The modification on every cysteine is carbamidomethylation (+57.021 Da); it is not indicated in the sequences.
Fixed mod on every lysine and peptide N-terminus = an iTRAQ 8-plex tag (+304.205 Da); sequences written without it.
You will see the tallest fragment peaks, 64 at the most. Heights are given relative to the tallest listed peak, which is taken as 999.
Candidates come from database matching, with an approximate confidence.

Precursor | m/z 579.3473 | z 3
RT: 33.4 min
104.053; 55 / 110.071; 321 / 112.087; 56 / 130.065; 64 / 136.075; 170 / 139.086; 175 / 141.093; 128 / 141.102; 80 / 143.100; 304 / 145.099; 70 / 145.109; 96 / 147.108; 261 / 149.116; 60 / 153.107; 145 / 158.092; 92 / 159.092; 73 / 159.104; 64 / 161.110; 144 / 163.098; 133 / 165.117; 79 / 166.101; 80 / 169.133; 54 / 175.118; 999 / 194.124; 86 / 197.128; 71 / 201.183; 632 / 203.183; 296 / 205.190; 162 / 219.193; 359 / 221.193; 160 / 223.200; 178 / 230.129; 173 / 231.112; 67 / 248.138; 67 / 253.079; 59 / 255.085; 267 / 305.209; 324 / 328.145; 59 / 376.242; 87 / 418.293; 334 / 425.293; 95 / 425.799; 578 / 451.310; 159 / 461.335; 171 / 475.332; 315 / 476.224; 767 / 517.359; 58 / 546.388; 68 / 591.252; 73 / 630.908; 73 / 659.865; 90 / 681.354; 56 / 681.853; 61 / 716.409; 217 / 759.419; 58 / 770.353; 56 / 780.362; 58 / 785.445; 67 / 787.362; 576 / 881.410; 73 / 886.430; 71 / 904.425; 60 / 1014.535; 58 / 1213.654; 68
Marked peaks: y1 = 175.118 | y3 = 476.224 | b2^2+ = 425.799 | y6 = 787.362 | b1 = 418.293 | whole tag = 305.209 | b3^2+ = 475.332 | y1-17 = 158.092 | y8^2+ = 659.865 | b6^2+ = 630.908 | Imm-W = 159.092 | y4 = 591.252 | y7 = 886.430 | Imm-R-17 = 112.087 | y6-17 = 770.353
Match: IKVPVDWN(+0.98)R
Confidence in the match: secure, 99%
Modifications: deamidation on N8
Formula: C66[13C]14H130N20[15N]2O20
Mass error: -2.4 ppm
Matched intensity: 41%
Neutral mass: 1735.020 Da
Order taken from the database: P4-V5, W7-N8

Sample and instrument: The protein sample was treated with trypsin for digestion. Mass spectrometer used: Q Exactive.